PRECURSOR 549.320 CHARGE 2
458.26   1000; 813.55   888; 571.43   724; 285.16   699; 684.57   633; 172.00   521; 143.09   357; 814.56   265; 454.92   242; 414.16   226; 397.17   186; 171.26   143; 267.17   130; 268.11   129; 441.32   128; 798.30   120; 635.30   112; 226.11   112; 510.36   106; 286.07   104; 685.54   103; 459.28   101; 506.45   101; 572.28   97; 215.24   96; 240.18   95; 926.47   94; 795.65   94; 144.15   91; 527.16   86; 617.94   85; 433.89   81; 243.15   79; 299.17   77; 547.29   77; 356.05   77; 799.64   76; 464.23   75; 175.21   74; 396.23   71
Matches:
  NGLEIIPVSR (confidence 99%)
Share of listed intensity explained: 75%; Bond coverage: 6 of 9; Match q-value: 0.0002; Order taken from the database: N1-G2, P7-S9
Ion assignments: 175.21 (y1), 458.26 (y4), 571.43 (y5), 684.57 (y6), 813.55 (y7), 926.47 (y8), 464.23 (y8^2), 172.00 (b2), 285.16 (b3), 414.16 (b4), 527.16 (b5), 441.32 (y4-NH3), 454.92 (y8-H2O^2), 267.17 (b3-H2O), 396.23 (b4-H2O), 397.17 (b4-NH3), 510.36 (b5-NH3), 459.28 (y4+i), 572.28 (y5+i), 685.54 (y6+i), 814.56 (y7+i)

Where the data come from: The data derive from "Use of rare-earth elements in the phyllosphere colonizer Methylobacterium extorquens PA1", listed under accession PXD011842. The sample analysed here came from Methylorubrum extorquens PA1. Sample conditions: strain: PA1; material: bacterial cells. Protease: trypsin. Run on Orbitrap Fusion, fragmented with HCD. Fragment m/z values are accurate only to about 0.5.